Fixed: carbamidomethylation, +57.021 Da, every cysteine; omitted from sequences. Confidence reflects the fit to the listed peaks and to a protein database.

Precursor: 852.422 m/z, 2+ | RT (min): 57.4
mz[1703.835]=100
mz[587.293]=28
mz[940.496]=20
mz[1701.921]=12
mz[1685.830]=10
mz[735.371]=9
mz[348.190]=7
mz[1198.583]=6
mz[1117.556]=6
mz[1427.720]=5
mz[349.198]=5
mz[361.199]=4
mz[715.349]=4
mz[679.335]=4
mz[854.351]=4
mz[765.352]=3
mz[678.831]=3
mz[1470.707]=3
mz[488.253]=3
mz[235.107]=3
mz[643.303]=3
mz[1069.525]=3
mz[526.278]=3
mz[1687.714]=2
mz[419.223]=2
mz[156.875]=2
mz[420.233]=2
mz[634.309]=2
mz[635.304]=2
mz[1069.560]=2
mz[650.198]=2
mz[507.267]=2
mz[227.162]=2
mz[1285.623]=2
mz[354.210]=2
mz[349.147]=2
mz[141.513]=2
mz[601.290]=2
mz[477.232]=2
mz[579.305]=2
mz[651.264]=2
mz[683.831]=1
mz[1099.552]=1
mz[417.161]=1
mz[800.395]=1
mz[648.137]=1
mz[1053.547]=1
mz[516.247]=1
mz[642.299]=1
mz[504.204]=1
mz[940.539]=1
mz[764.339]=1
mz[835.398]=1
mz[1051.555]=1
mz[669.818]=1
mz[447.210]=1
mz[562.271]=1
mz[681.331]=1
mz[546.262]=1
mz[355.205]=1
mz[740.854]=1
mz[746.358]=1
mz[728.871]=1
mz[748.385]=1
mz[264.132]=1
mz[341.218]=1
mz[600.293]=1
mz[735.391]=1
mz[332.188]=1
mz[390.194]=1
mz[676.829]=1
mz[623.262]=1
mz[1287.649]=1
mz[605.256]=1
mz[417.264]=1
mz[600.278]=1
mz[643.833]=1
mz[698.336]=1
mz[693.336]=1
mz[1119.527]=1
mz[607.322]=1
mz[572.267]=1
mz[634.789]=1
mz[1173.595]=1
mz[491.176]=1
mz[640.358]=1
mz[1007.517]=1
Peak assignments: {"361.199": "y2 +WR", "587.293": "y4 +PE", "715.349": "y5 +Q", "940.496": "y7 +PK", "1069.525": "y8 +E", "1198.583": "y9 +E", "1285.623": "y10 +S", "643.303": "y10++", "678.831": "y11++ +A", "735.371": "y12++ +I", "235.107": "b2 +SF", "348.190": "b3 +I", "419.223": "b4 +A", "635.304": "b6 +SE", "764.339": "b7 +E", "1117.556": "b10 +PKQ", "765.352": "b13++ +PEW", "698.336": "y5-NH3", "526.278": "y8-H2O++", "634.309": "y10-H2O++", "634.789": "y10-NH3++", "669.818": "y11-H2O++", "800.395": "y13-NH3++", "488.253": "b5-H2O", "1099.552": "b10-H2O", "1703.835": "precursor", "354.210": "internal PKQ", "417.161": "internal ASEE", "679.335": "y11++ 13C"}
Best candidate: SFIASEEPKQPEWR, 0.99
Chemical formula: C77H114N20O24
Intensity explained: 67%
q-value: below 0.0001
Source protein: Cytochrome P450 regulator dap1 (dap1, O13995)
Protein positions: 28-41
Measured neutral mass: 1702.829 Da
Order taken from the database: S1-F2, P8-K9, P11-E12

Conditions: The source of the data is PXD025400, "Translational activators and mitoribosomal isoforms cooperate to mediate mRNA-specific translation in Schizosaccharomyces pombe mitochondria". The sample material stems from Schizosaccharomyces pombe 927. Sample details: material: mitochondria; extract: anti-cMyc immunoprecipitate. Protease for the digest: trypsin. MS used: timsTOF Pro.